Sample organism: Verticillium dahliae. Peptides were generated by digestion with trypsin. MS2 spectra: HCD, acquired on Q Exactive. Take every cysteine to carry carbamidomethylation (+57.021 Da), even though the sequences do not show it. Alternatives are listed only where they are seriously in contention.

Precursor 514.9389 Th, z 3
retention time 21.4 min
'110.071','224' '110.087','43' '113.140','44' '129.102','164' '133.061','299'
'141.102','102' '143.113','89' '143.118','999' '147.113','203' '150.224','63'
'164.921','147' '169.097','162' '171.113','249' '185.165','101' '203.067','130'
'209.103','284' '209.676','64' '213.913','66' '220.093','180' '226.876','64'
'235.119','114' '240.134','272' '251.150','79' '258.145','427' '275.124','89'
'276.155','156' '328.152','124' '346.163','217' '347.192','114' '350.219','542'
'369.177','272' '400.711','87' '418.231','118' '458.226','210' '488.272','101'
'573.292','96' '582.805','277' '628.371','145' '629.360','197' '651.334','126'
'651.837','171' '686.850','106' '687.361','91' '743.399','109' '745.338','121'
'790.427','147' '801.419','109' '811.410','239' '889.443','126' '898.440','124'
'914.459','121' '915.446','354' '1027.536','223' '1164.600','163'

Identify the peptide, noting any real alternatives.
AVAHHLNGDLPAAEK
How sure: high

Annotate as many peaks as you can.
a2 143.12, y5^2 258.15, b9 915.45, int(AH) 209.10, y11^2 582.81, int(PAA) 240.13, int(PAAE) 369.18, b2 171.11, H immonium 110.07, y10 1027.54, int(AHH) 346.16, b9^2 458.23, y1 147.11, y12^2 13C 651.84, y1-H2O 129.10, y11 1164.60, int(PA) 169.10, y2 276.16, y6 628.37, y12^2 651.33, y9 914.46, y4 418.23, y3 347.19, b7 743.40, y13^2 686.85, int(PA-CO) 141.10, int(HH) 275.12, b8^2 400.71, int(HL) 251.15

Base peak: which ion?
What appears at m/z 143.118 is a2, namely the first 2 residues (AV), charge 1+, minus CO.

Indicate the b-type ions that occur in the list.
b2, b7, b8 and b9.

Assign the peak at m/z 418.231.
m/z 418.231 corresponds to y4, i.e. the last 4 residues (AAEK), charge 1+.

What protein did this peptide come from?
Uncharacterized protein (BJF96_g5163, A0A2J8C3F8), residues 152 to 166 (other genes whose proteins hold it: 1).